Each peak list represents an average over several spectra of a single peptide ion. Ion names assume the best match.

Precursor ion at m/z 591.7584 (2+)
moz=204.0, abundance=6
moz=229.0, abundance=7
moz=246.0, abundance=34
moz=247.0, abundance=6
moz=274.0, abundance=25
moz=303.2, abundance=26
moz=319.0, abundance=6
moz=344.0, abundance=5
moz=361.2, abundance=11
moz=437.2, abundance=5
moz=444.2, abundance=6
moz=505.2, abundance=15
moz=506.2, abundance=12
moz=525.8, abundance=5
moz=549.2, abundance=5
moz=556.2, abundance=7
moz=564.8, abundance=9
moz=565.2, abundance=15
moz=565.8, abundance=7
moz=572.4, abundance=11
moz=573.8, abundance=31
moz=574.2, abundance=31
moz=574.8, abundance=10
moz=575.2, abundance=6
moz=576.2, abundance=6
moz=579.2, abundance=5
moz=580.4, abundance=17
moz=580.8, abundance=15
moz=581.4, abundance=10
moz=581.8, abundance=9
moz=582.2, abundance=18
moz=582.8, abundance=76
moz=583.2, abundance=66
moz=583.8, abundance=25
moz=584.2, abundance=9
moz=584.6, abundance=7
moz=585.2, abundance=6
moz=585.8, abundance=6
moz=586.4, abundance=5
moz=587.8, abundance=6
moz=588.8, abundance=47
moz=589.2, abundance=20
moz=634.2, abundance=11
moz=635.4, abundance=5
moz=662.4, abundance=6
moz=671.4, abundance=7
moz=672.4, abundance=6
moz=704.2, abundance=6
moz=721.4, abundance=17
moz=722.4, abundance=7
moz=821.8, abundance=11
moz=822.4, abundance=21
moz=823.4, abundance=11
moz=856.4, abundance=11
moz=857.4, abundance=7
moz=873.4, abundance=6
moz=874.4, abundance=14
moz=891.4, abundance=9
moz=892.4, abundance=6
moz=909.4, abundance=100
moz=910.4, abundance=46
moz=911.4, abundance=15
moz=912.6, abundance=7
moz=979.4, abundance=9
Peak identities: {"204.0": "y2 +GK", "505.2": "y4 +WD", "634.2": "y5 +E", "721.4": "y6 +S", "822.4": "y7 +T", "909.4": "y8 +S", "274.0": "b2 +C[+57.0215]L", "361.2": "b3 +S", "549.2": "b5 +TS", "979.4": "b8 +EWD", "704.2": "y6-NH3", "891.4": "y8-H2O", "444.2": "b4-H2O", "246.0": "a2", "582.8": "prec-H2O 2+", "722.4": "y6 isotope", "823.4": "y7 isotope", "910.4": "y8 isotope"}
Putative peptide: C[+57.0215]LSTSEWDGK
Conf.: secure, 99%
Modifications: carbamidomethylation on C1; Chemical formula: C49H75N13O19S; Explained intensity: 42%; Bonds covered: 6 of 9; Order taken from the database: C1-L2, W7-D8, G9-K10

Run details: Sample organism: Danio rerio. Precursor fragmentation: CID. Low-resolution MS/MS; allow 0.5 m/z on fragment masses.